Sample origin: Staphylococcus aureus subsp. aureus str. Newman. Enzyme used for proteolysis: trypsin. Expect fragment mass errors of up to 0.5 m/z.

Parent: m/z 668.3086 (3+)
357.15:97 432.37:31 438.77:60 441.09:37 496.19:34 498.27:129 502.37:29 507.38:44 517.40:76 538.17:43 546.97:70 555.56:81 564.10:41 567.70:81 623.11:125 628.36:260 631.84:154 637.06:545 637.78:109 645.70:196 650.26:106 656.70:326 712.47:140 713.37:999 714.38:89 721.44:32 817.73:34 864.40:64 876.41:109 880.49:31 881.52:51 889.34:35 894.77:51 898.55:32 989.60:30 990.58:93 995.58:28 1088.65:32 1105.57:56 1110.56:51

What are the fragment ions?
y7++ at 438.77, b8-H2O++ at 498.27, b8++ at 507.38, y4 at 517.40, b9-H2O++ at 555.56, b10-H2O++ at 637.06, b10++ at 645.70, b6 at 712.47, y6 at 713.37, y6 isotope at 714.38, y14++ at 864.40, y7 at 876.41, b7-NH3 at 881.52, b7 at 898.55, y8 at 990.58, b8-H2O at 995.58, y9 at 1105.57, b9-NH3 at 1110.56

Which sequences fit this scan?
QFK(+8)ENGWDNYPVC(cam)MAK(+8)
Reliability: firm, 99%
Other contenders: none close